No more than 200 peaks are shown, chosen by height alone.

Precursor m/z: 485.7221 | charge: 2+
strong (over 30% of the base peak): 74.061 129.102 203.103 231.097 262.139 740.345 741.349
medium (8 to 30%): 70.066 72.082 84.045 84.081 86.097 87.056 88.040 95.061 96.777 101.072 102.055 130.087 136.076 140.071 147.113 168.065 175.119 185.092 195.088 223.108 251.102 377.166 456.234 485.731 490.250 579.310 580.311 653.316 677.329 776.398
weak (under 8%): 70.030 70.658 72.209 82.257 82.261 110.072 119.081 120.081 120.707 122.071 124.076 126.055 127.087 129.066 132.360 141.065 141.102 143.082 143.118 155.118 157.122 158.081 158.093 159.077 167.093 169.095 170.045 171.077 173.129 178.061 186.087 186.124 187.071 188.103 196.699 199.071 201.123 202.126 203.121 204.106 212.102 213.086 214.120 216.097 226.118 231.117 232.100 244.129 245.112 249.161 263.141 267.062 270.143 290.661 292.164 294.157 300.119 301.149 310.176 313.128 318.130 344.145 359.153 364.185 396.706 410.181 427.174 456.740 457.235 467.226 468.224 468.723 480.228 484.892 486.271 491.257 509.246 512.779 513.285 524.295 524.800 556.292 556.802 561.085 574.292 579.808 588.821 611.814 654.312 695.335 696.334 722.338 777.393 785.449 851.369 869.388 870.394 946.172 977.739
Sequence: TESYIDDK 99%
Molecular formula: C41H63N9O18 | Monoisotopic mass: 969.4291 Da | Matched intensity: 56% | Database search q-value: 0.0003 | Measured neutral mass: 969.430 Da
Assigned peaks: a1 = 74.061; imm E-18 = 84.045; imm K-17 = 84.081; imm L/I = 86.097; imm D = 88.040; imm E = 102.055; y1-18 = 129.102; y1-17 = 130.087; imm Y = 136.076; y1 = 147.113; a2 = 203.103; a2 isotope = 204.106; b2-18 = 213.086; int(SY-28) = 223.108; b2 = 231.097; b2 isotope = 232.100; y2-18 = 244.129; y2-17 = 245.112; int(SY) = 251.102; y2 = 262.139; y2 isotope = 263.141; b3-18 = 300.119; b3 = 318.130; int(IDD) = 344.145; y3-18 = 359.153; int(SYI) = 364.185; y3 = 377.166; y4 = 490.250; y4 isotope = 491.257; y5 = 653.316; y6-18 = 722.338; y6 = 740.345; y6 isotope = 741.349; y7 = 869.388; y7 isotope = 870.394

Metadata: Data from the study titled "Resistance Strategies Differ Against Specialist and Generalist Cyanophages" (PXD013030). Conditions of this sample: organism: Synechococcus; treatment: cyanophage infection. Proteins were proteolysed with trypsin. Mass spectrometer Q Exactive, fragmentation HCD.